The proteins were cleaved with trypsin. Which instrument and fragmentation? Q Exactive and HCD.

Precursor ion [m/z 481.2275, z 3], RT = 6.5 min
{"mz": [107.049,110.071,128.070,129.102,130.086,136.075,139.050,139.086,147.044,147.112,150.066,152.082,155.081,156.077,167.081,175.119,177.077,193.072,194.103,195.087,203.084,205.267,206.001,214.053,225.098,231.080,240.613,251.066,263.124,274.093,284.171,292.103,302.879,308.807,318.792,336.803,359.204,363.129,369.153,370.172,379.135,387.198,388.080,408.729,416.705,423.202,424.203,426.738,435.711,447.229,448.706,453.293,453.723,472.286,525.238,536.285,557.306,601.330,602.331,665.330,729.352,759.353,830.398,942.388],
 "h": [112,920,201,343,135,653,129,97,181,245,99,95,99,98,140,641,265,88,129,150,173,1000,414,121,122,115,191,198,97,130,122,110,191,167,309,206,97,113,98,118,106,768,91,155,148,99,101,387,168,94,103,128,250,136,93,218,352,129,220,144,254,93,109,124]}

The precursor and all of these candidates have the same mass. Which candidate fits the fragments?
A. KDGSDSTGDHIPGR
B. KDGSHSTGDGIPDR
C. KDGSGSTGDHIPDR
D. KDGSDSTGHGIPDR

Best fit: B
Matching b and y ions: 1 for A, 9 for B, 4 for C and 5 for D.

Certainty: 99%
Matched peaks: 110.071 [H immonium], 387.198 [y3+], 175.119 [y1+], 557.306 [y5+], 729.352 [y7+], 194.103 [y3++], 942.388 [b10+], 370.172 [b4-H2O+], 830.398 [y8+], 369.153 [internal GSHS], 263.124 [b5++], 525.238 [b5+]